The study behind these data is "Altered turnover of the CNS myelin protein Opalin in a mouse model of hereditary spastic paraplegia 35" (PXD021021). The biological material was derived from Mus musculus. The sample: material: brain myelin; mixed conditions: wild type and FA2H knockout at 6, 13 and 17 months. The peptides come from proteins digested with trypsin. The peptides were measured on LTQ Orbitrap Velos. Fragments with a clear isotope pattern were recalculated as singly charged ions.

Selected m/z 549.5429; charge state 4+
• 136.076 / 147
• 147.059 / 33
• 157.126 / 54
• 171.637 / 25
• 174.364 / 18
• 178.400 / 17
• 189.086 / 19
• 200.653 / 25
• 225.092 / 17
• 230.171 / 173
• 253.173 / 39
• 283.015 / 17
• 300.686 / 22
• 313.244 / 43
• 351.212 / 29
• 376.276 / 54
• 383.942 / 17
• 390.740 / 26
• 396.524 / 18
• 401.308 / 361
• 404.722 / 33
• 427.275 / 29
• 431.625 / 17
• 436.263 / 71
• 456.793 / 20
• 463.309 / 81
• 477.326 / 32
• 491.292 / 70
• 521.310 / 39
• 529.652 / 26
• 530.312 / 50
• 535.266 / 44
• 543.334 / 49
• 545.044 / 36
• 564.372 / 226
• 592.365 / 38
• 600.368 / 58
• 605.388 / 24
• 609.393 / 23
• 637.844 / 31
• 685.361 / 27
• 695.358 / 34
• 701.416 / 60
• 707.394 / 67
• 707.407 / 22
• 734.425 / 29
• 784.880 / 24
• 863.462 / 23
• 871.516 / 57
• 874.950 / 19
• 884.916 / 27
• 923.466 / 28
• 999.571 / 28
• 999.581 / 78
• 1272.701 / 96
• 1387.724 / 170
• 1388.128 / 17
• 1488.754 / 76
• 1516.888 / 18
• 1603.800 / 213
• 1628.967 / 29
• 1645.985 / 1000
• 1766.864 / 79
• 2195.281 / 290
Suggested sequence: [TMT6plex]-K[Lactyl]YNTDC[Propionamide]VQGLTHSK[TMT6plex] (prob. 75%); something else (prob. 25%)
Peaks accounted for: {"136.08": "Y immonium", "230.17": "intact tag", "300.69": "y3^2", "351.21": "y4^2", "376.28": "y1", "404.72": "b4^2", "436.26": "y6^2", "463.31": "y2", "491.29": "y7-18^2", "545.04": "precursor-18^4", "600.37": "y3", "685.36": "y10-18^2", "701.42": "y4", "707.39": "b3", "871.52": "y6", "923.47": "b5", "999.58": "y7", "1272.70": "y9", "1387.72": "y10", "1488.75": "y11"}